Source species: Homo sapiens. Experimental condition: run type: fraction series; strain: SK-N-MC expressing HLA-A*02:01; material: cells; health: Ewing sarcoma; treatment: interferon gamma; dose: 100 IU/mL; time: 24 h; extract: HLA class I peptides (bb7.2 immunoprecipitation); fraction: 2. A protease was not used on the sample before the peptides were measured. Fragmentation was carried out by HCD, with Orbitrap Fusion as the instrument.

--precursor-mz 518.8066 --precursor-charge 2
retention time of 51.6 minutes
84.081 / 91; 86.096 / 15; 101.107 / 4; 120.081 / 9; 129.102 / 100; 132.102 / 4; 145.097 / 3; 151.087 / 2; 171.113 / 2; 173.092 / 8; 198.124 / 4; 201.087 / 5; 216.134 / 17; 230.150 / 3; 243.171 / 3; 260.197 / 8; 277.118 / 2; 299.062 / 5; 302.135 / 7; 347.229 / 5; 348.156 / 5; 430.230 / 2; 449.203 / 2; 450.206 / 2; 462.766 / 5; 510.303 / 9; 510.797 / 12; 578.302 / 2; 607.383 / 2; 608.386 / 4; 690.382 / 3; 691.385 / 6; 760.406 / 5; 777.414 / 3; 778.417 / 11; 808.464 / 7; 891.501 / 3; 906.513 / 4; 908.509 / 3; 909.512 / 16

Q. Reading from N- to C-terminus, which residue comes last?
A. The residue is leucine or isoleucine (L/I).

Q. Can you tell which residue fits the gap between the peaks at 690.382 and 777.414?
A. The interval measures 87.032 and matches serine (S), residue mass 87.032.

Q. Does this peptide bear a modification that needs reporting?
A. No, none.

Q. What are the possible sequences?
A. KTAEFLSKL
Match probability: 0.99

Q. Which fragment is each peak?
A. [(84.081, "immonium K-NH3"), (86.096, "immonium L/I"), (101.107, "a1"), (120.081, "immonium F"), (132.102, "y1"), (230.150, "b2"), (243.171, "y2-NH3"), (260.197, "y2"), (347.229, "y3"), (430.230, "b4"), (607.383, "y5"), (690.382, "b6"), (777.414, "b7"), (908.509, "y8")]

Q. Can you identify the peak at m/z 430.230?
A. The ion at m/z 430.230 is b4, corresponding to the first 4 residues (KTAE), charge 1+.

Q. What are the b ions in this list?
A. b2, b4, b6 and b7.

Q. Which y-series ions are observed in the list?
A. y1, y2, y3, y5 and y8.

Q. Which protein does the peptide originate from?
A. Epithelial-stromal interaction protein 1 (EPSTI1, Q96J88), residues 189 to 197.